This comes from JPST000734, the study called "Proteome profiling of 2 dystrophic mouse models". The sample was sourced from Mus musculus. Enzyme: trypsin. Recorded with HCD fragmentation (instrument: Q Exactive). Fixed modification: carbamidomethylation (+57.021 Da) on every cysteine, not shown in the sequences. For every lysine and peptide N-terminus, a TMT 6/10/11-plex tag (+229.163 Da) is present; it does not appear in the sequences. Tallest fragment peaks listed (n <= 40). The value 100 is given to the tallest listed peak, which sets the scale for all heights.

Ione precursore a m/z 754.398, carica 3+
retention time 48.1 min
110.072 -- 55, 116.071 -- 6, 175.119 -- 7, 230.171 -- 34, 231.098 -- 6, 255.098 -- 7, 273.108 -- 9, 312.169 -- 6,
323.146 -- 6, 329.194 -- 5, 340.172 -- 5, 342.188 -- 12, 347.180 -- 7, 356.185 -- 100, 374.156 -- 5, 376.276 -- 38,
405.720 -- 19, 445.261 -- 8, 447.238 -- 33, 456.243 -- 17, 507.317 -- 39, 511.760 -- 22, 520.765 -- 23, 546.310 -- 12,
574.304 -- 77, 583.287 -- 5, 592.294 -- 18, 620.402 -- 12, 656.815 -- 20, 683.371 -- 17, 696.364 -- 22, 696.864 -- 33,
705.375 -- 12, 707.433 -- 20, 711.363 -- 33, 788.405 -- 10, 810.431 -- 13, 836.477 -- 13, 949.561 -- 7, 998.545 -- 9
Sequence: ASGEHVTEE[+14.0157]EIESLMK 75%; else ASGEHVTE[+14.0157]EEIESLMK 5%; else ASGEHVTEEE[+14.0157]IESLMK 5%
From protein: Troponin C, skeletal muscle (Tnnc2, P20801); Residues: 122-137; Species: Mus musculus; Neutral mass: 2260.172 Da
Assignments (top candidate):
110.07	Imm-H
230.17	intact tag
231.10	internal-TE
255.10	internal-EE[+14.0157]-H2O
273.11	internal-EE[+14.0157]
347.18	b5-H2O 2+
356.19	b5 2+
374.16	internal-TEE[+14.0157]
376.28	y1
405.72	b6 2+
445.26	b3
447.24	b7-H2O 2+
456.24	b7 2+
507.32	y2
511.76	b8-H2O 2+
520.77	b8 2+
546.31	a4
574.30	b4
583.29	b9-H2O 2+
592.29	b9 2+
620.40	y3
656.82	b10 2+
683.37	a5
707.43	y4
711.36	b5
810.43	b6
836.48	y5
949.56	y6